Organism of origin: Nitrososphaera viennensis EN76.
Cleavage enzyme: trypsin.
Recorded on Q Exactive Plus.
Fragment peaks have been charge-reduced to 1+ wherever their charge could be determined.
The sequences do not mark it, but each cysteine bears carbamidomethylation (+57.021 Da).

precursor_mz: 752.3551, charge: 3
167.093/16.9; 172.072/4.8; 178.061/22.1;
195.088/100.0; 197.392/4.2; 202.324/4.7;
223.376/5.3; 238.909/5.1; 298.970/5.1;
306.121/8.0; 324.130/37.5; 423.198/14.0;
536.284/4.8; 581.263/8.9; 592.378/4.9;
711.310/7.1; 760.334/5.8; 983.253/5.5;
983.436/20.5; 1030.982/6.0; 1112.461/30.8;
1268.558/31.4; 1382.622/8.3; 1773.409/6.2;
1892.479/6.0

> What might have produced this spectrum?
1. GHEVIVTHNGVECLEEYNR - 99%

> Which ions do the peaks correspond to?
167.093  a2
172.072  internal NG
195.088  b2
306.121  b3-H2O
324.130  b3
423.198  b4
536.284  b5
581.263  y4
760.334  y12(2+)
983.436  y7
1030.982  y17(2+)
1112.461  y8
1268.558  y10
1382.622  y11

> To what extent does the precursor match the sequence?
The computed m/z is 752.3552; the error is therefore -0.1 ppm.